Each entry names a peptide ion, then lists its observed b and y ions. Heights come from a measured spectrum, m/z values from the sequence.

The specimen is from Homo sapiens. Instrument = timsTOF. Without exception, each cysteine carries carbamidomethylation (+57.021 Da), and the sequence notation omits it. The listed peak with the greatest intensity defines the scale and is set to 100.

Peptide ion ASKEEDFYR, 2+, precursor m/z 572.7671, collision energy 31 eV
338.1823 (int. 61) "y2"
416.2140 (int. 76) "b4"
485.2507 (int. 100) "y3"
600.2776 (int. 52) "y4"
729.3203 (int. 87) "y5"
807.3519 (int. 58) "b7"
858.3629 (int. 37) "y6"
970.4153 (int. 32) "b8"
986.4578 (int. 44) "y7"
1073.4899 (int. 81) "y8"

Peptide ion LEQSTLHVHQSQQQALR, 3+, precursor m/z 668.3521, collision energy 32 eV
371.1925 (int. 73) "b3"
487.2987 (int. 40) "y4"
548.2863 (int. 36) "y9^2"
722.8920 (int. 47) "y12^2"
773.4159 (int. 80) "y13^2"
816.9319 (int. 31) "y14^2"
830.4479 (int. 65) "y7"
880.9612 (int. 56) "y15^2"
945.4825 (int. 100) "y16^2"
1045.5425 (int. 39) "b9"
1095.5654 (int. 25) "y9"

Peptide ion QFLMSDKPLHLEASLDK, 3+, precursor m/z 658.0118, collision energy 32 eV
375.2238 (int. 35) "y3"
389.2183 (int. 42) "b3"
456.7429 (int. 36) "y8^2"
462.2558 (int. 31) "y4"
533.2930 (int. 62) "y5"
561.8113 (int. 39) "y10^2"
599.3079 (int. 37) "b10^2"
625.8588 (int. 32) "y11^2"
662.3356 (int. 21) "y6"
683.3723 (int. 43) "y12^2"
722.3178 (int. 21) "b6"
726.8883 (int. 100) "y13^2"
775.4196 (int. 21) "y7"
792.4085 (int. 65) "y14^2"
848.9506 (int. 37) "y15^2"
912.4785 (int. 20) "y8"
913.4613 (int. 47) "b16^2"
922.4847 (int. 46) "y16^2"
1122.6154 (int. 44) "y10"

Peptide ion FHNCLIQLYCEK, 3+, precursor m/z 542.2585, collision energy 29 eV
285.1346 (int. 37) "b2"
300.1283 (int. 31) "y4^2"
399.1775 (int. 19) "b3"
436.1860 (int. 31) "y3"
457.2211 (int. 27) "b7^2"
559.2082 (int. 66) "b4"
599.2494 (int. 24) "y4"
672.2922 (int. 100) "b5"
712.3334 (int. 46) "y5"
785.3763 (int. 36) "b6"
840.3920 (int. 70) "y6"
913.4349 (int. 23) "b7"
953.4761 (int. 12) "y7"

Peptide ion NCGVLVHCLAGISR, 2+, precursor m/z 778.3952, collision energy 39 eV
262.1510 (int. 46) "y2"
275.0808 (int. 100) "b2"
332.1023 (int. 69) "b3"
431.1707 (int. 21) "b4"
432.2565 (int. 41) "y4"
503.2936 (int. 21) "y5"
544.2548 (int. 27) "b5"
616.3777 (int. 53) "y6"
643.3232 (int. 48) "b6"
776.4083 (int. 38) "y7"
780.3821 (int. 40) "b7"
913.4672 (int. 62) "y8"
1012.5356 (int. 36) "y9"
1125.6198 (int. 28) "y10"
1224.6881 (int. 13) "y11"
1281.7096 (int. 16) "y12"
1294.6395 (int. 18) "b12"

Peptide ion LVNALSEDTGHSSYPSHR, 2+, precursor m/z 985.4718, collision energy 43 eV
398.2398 (int. 64) "b4"
496.2627 (int. 35) "y4"
511.3239 (int. 46) "b5"
746.3580 (int. 46) "y6"
833.3900 (int. 100) "y7"
842.4254 (int. 66) "b8"
1128.5181 (int. 56) "y10"
1137.5535 (int. 50) "b11"
1243.5450 (int. 78) "y11"
1474.6809 (int. 56) "b14"

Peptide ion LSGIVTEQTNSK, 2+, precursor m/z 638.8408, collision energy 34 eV
234.1448 (int. 23) "y2"
258.1448 (int. 46) "b3"
371.2289 (int. 36) "b4"
449.2354 (int. 40) "y4"
470.2973 (int. 32) "b5"
571.3450 (int. 20) "b6"
577.2940 (int. 20) "y5"
706.3366 (int. 45) "y6"
807.3843 (int. 100) "y7"
906.4527 (int. 89) "y8"
929.4938 (int. 29) "b9"
1019.5367 (int. 14) "y9"
1076.5582 (int. 54) "y10"
1130.5688 (int. 21) "b11"
1163.5902 (int. 29) "y11"

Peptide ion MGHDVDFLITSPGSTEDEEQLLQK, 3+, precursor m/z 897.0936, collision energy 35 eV
388.2554 (int. 62) "y3"
441.1551 (int. 75) "b4"
458.2051 (int. 99) "b8^2"
501.3395 (int. 29) "y4"
514.7471 (int. 76) "b9^2"
565.2710 (int. 67) "b10^2"
566.2800 (int. 84) "y9^2"
608.7870 (int. 60) "b11^2"
616.8039 (int. 96) "y10^2"
629.3981 (int. 22) "y5"
729.3401 (int. 67) "b14^2"
737.3570 (int. 78) "y13^2"
779.8640 (int. 53) "b15^2"
780.8730 (int. 100) "y14^2"
802.3188 (int. 31) "b7"
831.3969 (int. 40) "y15^2"
844.3853 (int. 72) "b16^2"
887.4833 (int. 27) "y7"
887.9389 (int. 93) "y16^2"
915.4029 (int. 97) "b8"
1002.5102 (int. 35) "y8"
1018.0151 (int. 55) "y18^2"
1028.4869 (int. 45) "b9"
1094.9706 (int. 91) "b20^2"
1125.0629 (int. 67) "y20^2"
1129.5347 (int. 66) "b10"
1131.5529 (int. 58) "y9"
1151.5126 (int. 62) "b21^2"
1208.0547 (int. 68) "b22^2"
1216.5667 (int. 47) "b11"
1232.6005 (int. 19) "y10"
1251.1057 (int. 65) "y22^2"
1319.6326 (int. 31) "y11"
1376.6539 (int. 35) "y12"
1473.7068 (int. 26) "y13"
1560.7388 (int. 24) "y14"

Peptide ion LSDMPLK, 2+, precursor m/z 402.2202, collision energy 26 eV
316.1503 (int. 36) "b3"
357.2496 (int. 65) "y3"
488.2901 (int. 30) "y4"
603.3171 (int. 84) "y5"
657.3276 (int. 50) "b6"
690.3491 (int. 100) "y6"

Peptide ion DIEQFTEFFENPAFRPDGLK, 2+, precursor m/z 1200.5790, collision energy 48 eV
317.2183 (int. 99) "y3"
633.2878 (int. 77) "b5"
734.3356 (int. 43) "b6"
1000.5574 (int. 100) "y9"
1243.6429 (int. 54) "y11"
1390.7114 (int. 43) "y12"

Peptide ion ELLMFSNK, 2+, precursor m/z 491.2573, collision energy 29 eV
261.1557 (int. 90) "y2"
348.1877 (int. 57) "y3"
495.2562 (int. 100) "y4"
626.2966 (int. 85) "y5"
739.3807 (int. 96) "y6"

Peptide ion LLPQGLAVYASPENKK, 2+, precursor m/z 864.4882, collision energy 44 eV
509.3082 (int. 67) "b5"
615.3461 (int. 37) "y5"
622.3923 (int. 78) "b6"
693.4294 (int. 86) "b7"
702.3781 (int. 69) "y6"
773.4152 (int. 93) "y7"
792.4978 (int. 69) "b8"
936.4785 (int. 77) "y8"
1035.5470 (int. 61) "y9"
1106.5841 (int. 60) "y10"
1219.6681 (int. 76) "y11"
1276.6896 (int. 56) "y12"
1404.7482 (int. 39) "y13"
1501.8009 (int. 100) "y14"